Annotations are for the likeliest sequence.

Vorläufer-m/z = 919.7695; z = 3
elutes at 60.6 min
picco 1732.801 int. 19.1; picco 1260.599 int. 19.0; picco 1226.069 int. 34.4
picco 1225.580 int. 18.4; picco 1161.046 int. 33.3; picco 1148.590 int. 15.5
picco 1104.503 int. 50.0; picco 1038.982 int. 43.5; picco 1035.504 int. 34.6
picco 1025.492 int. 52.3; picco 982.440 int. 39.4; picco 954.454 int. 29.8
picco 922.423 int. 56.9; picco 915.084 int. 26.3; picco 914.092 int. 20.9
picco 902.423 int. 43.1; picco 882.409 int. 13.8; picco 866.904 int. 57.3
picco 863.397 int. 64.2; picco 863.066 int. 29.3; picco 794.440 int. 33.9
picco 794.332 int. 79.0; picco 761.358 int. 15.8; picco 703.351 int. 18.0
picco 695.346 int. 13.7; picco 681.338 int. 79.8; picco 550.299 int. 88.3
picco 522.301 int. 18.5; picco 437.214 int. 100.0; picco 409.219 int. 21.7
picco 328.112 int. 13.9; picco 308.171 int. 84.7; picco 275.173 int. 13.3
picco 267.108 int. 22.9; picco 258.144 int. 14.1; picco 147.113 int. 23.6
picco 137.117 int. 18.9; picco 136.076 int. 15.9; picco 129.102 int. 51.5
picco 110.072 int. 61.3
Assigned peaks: 147.11 is y1+, 275.17 is y2+, 794.33 is y7+, 922.42 is y8+, 1035.50 is y9+, 1148.59 is y10+, 703.35 is y12++, 1732.80 is y15+, 866.90 is y15++, 902.42 is y16++, 982.44 is y17++, 1038.98 is y18++, 1104.50 is y19++, 1161.05 is y20++, 863.07 is y22+++, 308.17 is b3+, 437.21 is b4+, 550.30 is b5+, 681.34 is b6+, 954.45 is b8+, 1025.49 is b9+, 129.10 is y1-H2O+, 258.14 is y2-NH3+, 1260.60 is y11-NH3+, 409.22 is a4+, 522.30 is a5+, 914.09 is parent-NH3+++, 267.11 is HE internal, 328.11 is PDD internal, 110.07 is imm(H), 863.40 is y22+++ iso1
Possible identities:
1. LGHELMLC[Carbamidomethyl]APDDQELLKGC[Carbamidomethyl]AC[Carbamidomethyl]AQK: 99%
Molecular formula: C114H189N33O38S4 | Monoisotopic mass: 2756.2754 Da | Mass error: +4.1 ppm | Bond coverage: 15 of 23 | From protein: HAUS augmin-like complex subunit 7 (HAUS7, Q99871) | Observed mass: 2756.287 Da | Residues whose order the peaks leave open: L1-G2, P10-D12, Q13-E14, G18-A22

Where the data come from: The sample was obtained from Homo sapiens. Experimental condition: extract: whole proteome; method: triplex SILAC (light/medium/heavy), basic reversed-phase fractionation, Q Exactive; silac mix: light DMSO, medium lenalidomide 1 uM, heavy lenalidomide 10 uM; fraction: 08. The peptides come from proteins digested with trypsin. The experiment used HCD for fragmentation.